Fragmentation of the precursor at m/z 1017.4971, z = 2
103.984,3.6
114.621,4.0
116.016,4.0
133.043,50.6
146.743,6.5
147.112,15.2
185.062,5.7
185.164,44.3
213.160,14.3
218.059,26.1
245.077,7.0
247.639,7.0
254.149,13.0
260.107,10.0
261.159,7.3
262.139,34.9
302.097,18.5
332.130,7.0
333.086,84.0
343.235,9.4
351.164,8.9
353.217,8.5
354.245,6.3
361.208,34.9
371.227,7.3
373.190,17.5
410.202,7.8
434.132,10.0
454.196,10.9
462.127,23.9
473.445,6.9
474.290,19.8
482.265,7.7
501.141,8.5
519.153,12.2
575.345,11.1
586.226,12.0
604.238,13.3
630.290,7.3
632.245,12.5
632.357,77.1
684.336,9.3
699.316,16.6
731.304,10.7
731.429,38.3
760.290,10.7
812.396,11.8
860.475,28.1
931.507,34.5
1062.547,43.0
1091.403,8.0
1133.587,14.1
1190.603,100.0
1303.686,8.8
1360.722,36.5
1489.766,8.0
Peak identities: y1 +K (147.112) | y2 +D (262.139) | y3 +V (361.208) | y4 +I (474.290) | y5 +T (575.345) | y6 +G (632.357) | y7 +V (731.429) | y8 +E (860.475) | y9 +A (931.507) | y10 +M (1062.547) | y11 +A (1133.587) | y12 +G (1190.603) | y13 +L (1303.686) | y14 +G (1360.722) | y15 +E (1489.766) | b2 +LV (213.160) | b3 +C[Carbamidomethyl] (373.190) | b7 (731.304) | a2 (185.164) | C[Carbamidomethyl]G internal (218.059) | DE internal (245.077) | VC[Carbamidomethyl] internal (260.107) | GDE internal (302.097) | C[Carbamidomethyl]GD internal (333.086) | VGTI internal (371.227) | C[Carbamidomethyl]GDE internal (462.127) | imm(C(cam)) (133.043)
Plausible peptides: {"LVC[Carbamidomethyl]GDEGLGAMAEVGTIVDK": 0.99}
Molecular formula: C85H144N22O31S2; Explained intensity: 76%; Neutral mass: 2032.980 Da

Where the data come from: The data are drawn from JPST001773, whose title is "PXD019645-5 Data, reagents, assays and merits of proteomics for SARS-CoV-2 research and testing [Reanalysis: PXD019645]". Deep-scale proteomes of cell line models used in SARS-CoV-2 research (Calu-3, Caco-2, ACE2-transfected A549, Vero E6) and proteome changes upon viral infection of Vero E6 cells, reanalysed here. Enzyme: trypsin. The instrument in this experiment was Orbitrap Fusion Lumos.